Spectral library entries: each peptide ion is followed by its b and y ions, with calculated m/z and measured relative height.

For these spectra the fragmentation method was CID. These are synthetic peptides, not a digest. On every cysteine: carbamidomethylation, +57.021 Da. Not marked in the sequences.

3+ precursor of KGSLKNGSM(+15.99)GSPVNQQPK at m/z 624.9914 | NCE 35
244.166	10	y(2)
343.203	1	b(7)++
357.201	1	y(6)++
372.224	5	y(3)
386.240	8	b(4)
386.719	6	b(8)++
405.727	38	y(7)++
449.243	4	y(8)++
460.237	6	b(9)++
477.754	3	y(9)++
488.748	3	b(10)++
500.283	13	y(4)
514.335	21	b(5)
532.264	22	b(11)++
551.271	4	y(10)++
580.790	9	b(12)++
594.788	6	y(11)++
614.326	19	y(5)
680.320	3	y(13)++
685.399	3	b(7)
713.394	8	y(6)
744.367	9	y(14)++
751.375	7	b(15)++
772.431	5	b(8)
800.909	6	y(15)++
810.447	100	y(7)
815.404	24	b(16)++
844.425	9	y(16)++
863.931	13	b(17)++
872.936	100	y(17)++
897.479	2	y(8)
919.467	4	b(9)
954.500	14	y(9)
976.488	2	b(10)
1063.520	10	b(11)
1101.536	3	y(10)
1259.641	1	b(13)

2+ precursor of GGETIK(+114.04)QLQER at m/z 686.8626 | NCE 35
244.093	3	b(3)
304.162	24	y(2)
345.140	8	b(4)
414.714	7	b(7)++
432.220	57	y(3)
458.225	26	b(5)
471.256	1	b(8)++
514.796	15	y(7)++
545.304	48	y(4)
565.320	41	y(8)++
599.807	4	b(10)++
629.841	75	y(9)++
658.352	25	y(10)++
673.363	68	y(5)
700.362	28	b(6)
828.421	18	b(7)
915.501	100	y(6)
941.505	37	b(8)
1028.585	11	y(7)
1069.564	26	b(9)
1129.632	5	y(8)
1198.606	13	b(10)

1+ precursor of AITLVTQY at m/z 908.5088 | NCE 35
286.176	5	b(3)
310.140	3	y(2)
399.260	21	b(4)
411.187	12	y(3)
498.329	87	b(5)
510.256	12	y(4)
599.376	50	b(6)
623.340	9	y(5)
724.388	16	y(6)
727.435	100	b(7)

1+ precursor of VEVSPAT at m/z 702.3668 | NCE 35
229.118	4	b(2)
288.155	100	y(3)
328.187	30	b(3)
375.187	49	y(4)
415.219	19	b(4)
474.256	18	y(5)
512.271	6	b(5)
583.309	54	b(6)
603.298	7	y(6)

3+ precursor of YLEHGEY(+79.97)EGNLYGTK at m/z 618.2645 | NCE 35
234.626	1	y(4)++
248.160	3	y(2)
272.132	3	b(4)++
291.168	1	y(5)++
305.182	20	y(3)
348.190	3	y(6)++
376.701	12	y(7)++
406.197	1	b(3)
441.222	9	y(8)++
468.245	47	y(4)
486.679	31	b(7)++
543.256	36	b(4)
551.200	100	b(8)++
562.737	4	y(9)++
579.711	41	b(9)++
581.329	19	y(5)
600.278	62	b(5)
627.258	1	y(10)++
636.732	21	b(10)++
655.769	2	y(11)++
693.274	60	b(11)++
695.372	22	y(6)
724.298	1	y(12)++
729.320	2	b(6)
752.394	89	y(7)
774.806	29	b(12)++
788.819	3	y(13)++
803.317	9	b(13)++
845.361	15	y(14)++
853.840	17	b(14)++
881.436	22	y(8)
972.350	29	b(7)
1101.392	9	b(8)
1158.414	2	b(9)
1272.457	3	b(10)
1385.541	2	b(11)

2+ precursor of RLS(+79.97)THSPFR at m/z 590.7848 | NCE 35
175.119	11	y(1)
253.640	1	y(4)++
269.623	5	b(4)++
270.192	18	b(2)
322.187	2	y(2)
338.152	5	b(5)++
372.693	100	y(6)++
381.668	17	b(6)++
419.240	59	y(3)
430.195	2	b(7)++
437.191	1	b(3)
456.192	10	y(7)++
503.729	11	b(8)++
506.272	36	y(4)
512.734	15	y(8)++
538.238	4	b(4)
643.331	20	y(5)
675.297	17	b(5)
744.379	64	y(6)
762.329	9	b(6)
859.382	1	b(7)
911.377	16	y(7)
1006.451	8	b(8)
1024.461	2	y(8)

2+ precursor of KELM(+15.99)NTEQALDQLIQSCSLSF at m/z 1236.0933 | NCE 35
371.229	1	b(3)
453.234	1	y(4)
518.264	3	b(4)
613.265	6	y(5)
632.307	3	b(5)
645.306	5	b(11)++
700.297	16	y(6)
709.335	2	b(12)++
733.355	6	b(6)
765.877	4	b(13)++
822.419	1	b(14)++
828.356	39	y(7)
862.398	17	b(7)
886.448	3	b(15)++
929.964	5	b(16)++
941.440	24	y(8)
990.456	30	b(8)
1009.980	6	b(17)++
1053.496	16	b(18)++
1054.524	18	y(9)
1061.493	34	b(9)
1110.038	39	b(19)++
1153.554	31	b(20)++
1174.577	70	b(10)
1182.582	22	y(10)
1289.604	46	b(11)
1297.609	15	y(11)
1410.693	11	y(12)
1417.663	30	b(12)
1481.730	11	y(13)
1530.747	48	b(13)
1609.789	11	y(14)
1643.831	100	b(14)
1738.832	3	y(15)
1771.890	41	b(15)
1839.879	2	y(16)
1858.922	12	b(16)
1953.922	2	y(17)